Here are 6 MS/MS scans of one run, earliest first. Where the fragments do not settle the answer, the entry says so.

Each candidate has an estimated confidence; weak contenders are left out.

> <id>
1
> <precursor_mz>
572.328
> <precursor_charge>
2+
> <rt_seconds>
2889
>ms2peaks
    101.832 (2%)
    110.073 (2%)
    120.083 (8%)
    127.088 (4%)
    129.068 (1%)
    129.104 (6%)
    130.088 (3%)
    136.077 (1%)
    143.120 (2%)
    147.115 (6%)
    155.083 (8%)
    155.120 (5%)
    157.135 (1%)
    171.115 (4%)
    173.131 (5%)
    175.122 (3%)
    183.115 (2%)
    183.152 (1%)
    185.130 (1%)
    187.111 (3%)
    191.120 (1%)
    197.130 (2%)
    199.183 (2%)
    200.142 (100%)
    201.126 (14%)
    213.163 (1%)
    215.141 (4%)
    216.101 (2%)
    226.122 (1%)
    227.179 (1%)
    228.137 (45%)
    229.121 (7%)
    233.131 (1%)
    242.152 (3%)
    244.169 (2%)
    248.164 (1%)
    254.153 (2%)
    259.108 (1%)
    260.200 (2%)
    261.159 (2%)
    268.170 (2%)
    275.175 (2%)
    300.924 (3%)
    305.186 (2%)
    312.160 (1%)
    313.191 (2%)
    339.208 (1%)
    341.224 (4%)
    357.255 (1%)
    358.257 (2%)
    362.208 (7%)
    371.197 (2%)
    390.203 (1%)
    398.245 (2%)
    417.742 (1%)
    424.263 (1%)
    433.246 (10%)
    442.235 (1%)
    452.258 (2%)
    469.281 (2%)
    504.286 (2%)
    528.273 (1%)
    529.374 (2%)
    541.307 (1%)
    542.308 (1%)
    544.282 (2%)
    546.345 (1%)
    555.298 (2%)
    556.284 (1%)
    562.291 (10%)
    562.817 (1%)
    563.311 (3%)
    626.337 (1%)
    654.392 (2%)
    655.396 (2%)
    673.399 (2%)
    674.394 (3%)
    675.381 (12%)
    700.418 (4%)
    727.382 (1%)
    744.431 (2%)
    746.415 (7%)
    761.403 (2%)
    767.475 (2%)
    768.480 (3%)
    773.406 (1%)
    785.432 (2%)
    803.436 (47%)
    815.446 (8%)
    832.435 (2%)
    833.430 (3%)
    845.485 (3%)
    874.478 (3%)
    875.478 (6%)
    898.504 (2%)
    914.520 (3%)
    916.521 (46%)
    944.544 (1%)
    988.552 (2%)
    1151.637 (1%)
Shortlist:
  (+57.02)-GLLGAIEAGGTK [60%]
Fragment ions:
  129.068 GA internal
  129.104 y1-H2O
  130.088 y1-NH3
  143.120 LG-CO internal
  147.115 y1
  157.135 AI-CO internal
  171.115 LG internal
  185.130 AI internal
  199.183 LL-CO internal
  200.142 a2
  216.101 GGT internal
  227.179 LL internal
  228.137 b2
  242.152 LGA internal
  248.164 y2
  305.186 y3
  341.224 b3
  362.208 y4
  371.197 GAIE internal
  398.245 b4
  433.246 y5
  469.281 b5
  544.282 y6-H2O
  562.291 y6
  675.381 y7
  746.415 y8
  785.432 y9-H2O
  803.436 y9
  898.504 y10-H2O
  916.521 y10

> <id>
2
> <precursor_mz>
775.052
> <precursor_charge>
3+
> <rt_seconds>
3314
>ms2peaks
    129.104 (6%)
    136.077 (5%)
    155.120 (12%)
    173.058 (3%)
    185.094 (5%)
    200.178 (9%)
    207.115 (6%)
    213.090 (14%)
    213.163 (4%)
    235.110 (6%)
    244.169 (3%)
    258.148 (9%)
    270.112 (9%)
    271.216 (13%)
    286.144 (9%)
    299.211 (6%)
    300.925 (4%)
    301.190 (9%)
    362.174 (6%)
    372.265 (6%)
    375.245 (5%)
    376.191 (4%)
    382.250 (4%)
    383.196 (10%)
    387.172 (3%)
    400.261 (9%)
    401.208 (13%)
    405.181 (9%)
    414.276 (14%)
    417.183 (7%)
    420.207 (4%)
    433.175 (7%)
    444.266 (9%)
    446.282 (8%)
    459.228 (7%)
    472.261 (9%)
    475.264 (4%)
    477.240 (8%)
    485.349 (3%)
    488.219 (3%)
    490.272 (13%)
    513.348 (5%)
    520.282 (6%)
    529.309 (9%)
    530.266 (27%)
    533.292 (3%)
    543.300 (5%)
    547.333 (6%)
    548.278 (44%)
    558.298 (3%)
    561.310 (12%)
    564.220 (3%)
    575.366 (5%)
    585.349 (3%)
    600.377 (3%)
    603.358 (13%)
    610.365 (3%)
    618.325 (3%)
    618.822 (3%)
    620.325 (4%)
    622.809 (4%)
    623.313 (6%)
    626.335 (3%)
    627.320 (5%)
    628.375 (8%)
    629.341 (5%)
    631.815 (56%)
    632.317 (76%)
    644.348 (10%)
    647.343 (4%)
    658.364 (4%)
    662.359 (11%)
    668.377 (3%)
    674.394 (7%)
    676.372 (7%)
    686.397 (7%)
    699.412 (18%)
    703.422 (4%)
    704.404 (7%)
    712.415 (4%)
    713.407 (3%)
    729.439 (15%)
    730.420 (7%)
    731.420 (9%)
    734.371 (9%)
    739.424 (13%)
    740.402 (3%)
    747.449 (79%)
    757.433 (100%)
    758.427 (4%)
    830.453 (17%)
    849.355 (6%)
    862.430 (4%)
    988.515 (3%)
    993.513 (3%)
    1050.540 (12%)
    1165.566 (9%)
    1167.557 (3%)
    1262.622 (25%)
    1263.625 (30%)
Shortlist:
  AYIFGHWLTANDAQNSLMNR isolated at M+1 [60%]
Fragment ions:
  136.077 imm Y
  207.115 a2
  235.110 b2
  420.207 y3
  533.292 y4
  620.325 y5
  734.371 y6
  862.430 y7
  988.515 b8

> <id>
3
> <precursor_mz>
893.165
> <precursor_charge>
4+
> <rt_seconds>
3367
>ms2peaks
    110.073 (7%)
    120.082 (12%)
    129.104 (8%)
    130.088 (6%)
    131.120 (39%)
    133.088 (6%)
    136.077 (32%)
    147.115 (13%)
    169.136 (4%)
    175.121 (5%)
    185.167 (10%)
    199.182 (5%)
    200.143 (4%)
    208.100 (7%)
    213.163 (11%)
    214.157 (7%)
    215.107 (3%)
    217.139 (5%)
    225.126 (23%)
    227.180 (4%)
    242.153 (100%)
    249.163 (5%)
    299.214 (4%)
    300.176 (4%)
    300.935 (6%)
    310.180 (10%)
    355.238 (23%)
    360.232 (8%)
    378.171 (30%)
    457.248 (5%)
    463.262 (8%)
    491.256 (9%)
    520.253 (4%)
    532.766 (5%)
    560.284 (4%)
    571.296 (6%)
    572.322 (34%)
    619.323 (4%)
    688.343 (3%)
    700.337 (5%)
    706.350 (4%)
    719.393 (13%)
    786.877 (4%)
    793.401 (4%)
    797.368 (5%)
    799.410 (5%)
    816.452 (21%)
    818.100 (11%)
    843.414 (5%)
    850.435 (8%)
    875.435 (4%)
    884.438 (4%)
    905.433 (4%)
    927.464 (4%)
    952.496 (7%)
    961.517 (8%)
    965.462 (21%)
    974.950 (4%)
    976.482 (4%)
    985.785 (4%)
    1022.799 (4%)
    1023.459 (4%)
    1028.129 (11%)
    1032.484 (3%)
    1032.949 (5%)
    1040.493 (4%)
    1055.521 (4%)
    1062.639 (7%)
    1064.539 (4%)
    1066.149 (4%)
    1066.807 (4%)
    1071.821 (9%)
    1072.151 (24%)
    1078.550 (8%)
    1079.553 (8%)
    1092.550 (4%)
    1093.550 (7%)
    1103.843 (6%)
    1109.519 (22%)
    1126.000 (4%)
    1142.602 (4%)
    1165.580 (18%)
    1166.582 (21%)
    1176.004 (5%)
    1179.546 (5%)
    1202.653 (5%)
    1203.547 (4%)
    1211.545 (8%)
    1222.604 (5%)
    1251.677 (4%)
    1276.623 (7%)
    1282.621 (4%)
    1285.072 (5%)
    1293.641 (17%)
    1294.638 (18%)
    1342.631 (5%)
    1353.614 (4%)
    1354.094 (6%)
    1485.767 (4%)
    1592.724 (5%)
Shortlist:
  LQLMGAFTHFATADDNNQSYYDHQVENFYK isolated at M+2 [90%]
Fragment ions:
  110.073 imm H
  120.082 imm F
  129.104 y1-H2O
  130.088 y1-NH3
  136.077 imm Y
  147.115 y1
  214.157 a2
  225.126 b2-NH3
  242.153 b2
  310.180 y2
  355.238 b3
  457.248 y3
  491.256 b9-H2O 2+
  532.766 y8 2+
  571.296 y4
  700.337 y5
  799.410 y6
  927.464 y7
  974.950 y15 2+
  1023.459 b19-NH3 2+
  1028.129 y26 3+
  1064.539 y8
  1071.821 y27 3+
  1072.151 y27 3+ M+1
  1109.519 y28 3+
  1176.004 y19 2+
  1179.546 y9
  1211.545 y20 2+
  1285.072 y21 2+
  1342.631 y10
  1353.614 y22 2+
  1592.724 y12

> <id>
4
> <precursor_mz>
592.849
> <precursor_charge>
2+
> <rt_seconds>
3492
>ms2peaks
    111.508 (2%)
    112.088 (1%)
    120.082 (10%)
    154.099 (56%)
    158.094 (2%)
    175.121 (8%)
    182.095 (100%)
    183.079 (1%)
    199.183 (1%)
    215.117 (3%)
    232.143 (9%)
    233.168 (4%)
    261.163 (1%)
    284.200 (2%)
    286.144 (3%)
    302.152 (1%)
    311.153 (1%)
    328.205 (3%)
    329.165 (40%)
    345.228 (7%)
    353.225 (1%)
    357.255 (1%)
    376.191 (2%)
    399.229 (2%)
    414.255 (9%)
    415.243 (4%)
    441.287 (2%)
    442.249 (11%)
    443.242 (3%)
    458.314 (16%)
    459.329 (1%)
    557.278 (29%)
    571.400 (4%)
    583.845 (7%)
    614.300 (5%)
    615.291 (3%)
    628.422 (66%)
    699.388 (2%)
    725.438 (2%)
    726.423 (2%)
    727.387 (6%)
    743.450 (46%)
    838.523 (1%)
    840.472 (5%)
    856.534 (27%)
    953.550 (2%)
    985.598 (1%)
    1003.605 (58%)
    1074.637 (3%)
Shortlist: no confident match

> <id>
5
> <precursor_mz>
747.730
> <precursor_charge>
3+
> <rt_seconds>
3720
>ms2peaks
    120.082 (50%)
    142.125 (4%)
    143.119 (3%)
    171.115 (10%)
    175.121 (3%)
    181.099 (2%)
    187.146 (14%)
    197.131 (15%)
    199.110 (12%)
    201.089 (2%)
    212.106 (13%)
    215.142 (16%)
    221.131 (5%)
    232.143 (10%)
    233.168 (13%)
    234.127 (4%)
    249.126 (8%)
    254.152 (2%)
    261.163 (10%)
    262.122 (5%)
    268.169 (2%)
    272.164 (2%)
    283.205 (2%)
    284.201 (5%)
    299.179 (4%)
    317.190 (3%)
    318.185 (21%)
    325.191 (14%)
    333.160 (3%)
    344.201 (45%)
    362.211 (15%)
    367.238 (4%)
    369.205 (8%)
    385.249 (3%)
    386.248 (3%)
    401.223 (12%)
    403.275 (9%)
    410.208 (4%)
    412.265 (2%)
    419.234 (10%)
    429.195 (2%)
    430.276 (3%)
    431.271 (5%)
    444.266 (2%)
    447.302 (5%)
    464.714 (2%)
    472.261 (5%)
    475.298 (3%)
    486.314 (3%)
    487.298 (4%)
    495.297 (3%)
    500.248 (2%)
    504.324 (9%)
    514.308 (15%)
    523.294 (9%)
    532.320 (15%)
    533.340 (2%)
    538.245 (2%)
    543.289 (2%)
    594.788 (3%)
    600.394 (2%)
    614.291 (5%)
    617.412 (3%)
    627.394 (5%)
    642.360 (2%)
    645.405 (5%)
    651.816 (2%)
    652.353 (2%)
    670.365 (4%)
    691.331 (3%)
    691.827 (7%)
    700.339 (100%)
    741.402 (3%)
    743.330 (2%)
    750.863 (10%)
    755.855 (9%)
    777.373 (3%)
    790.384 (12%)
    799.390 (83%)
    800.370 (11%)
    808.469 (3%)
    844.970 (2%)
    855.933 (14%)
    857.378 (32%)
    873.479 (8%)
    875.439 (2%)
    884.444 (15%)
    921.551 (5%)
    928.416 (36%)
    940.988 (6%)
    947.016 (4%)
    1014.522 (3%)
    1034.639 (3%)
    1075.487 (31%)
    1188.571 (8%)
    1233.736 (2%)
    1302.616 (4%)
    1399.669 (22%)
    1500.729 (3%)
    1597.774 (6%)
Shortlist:
  EAFFGSFEGDRLNQLAGLLR isolated at M+1 [35%]
Fragment ions:
  120.082 imm F
  175.121 y1
  201.089 b2
  844.970 y15 2+
  873.479 y16 2+
  947.016 y17 2+

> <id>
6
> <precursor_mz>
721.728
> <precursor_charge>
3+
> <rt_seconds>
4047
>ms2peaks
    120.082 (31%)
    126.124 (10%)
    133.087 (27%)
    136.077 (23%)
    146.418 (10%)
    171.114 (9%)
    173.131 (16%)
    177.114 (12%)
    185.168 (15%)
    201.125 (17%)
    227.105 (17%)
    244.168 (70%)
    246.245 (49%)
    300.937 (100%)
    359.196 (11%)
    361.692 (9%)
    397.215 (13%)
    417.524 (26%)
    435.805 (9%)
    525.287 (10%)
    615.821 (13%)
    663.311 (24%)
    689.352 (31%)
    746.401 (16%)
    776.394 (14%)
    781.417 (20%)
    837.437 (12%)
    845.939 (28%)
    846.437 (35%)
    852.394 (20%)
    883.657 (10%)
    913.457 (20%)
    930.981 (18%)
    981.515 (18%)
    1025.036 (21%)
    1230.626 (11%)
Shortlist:
  ISTGIEALFGFLHLSGQSER isolated at M+1 [99%]
Fragment ions:
  120.082 imm F
  173.131 a2
  201.125 b2
  359.196 b4
  615.821 y11 2+
  663.311 y6
  689.352 y12 2+
  776.394 y7
  781.417 y14 2+
  845.939 y15 2+
  846.437 y15 2+ M+1
  913.457 y8
  981.515 y18 2+
  1025.036 y19 2+
  1230.626 y11

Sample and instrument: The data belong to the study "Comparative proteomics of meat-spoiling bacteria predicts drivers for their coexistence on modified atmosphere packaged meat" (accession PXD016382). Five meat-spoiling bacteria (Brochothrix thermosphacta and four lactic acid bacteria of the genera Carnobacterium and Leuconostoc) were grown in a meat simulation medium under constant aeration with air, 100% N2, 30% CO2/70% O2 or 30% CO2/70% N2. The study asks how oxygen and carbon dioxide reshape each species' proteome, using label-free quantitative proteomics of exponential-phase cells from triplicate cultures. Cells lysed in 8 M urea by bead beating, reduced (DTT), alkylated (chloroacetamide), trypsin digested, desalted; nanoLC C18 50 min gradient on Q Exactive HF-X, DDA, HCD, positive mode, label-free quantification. Peptides were generated by digestion with trypsin. Acquired on Q Exactive HF-X with HCD.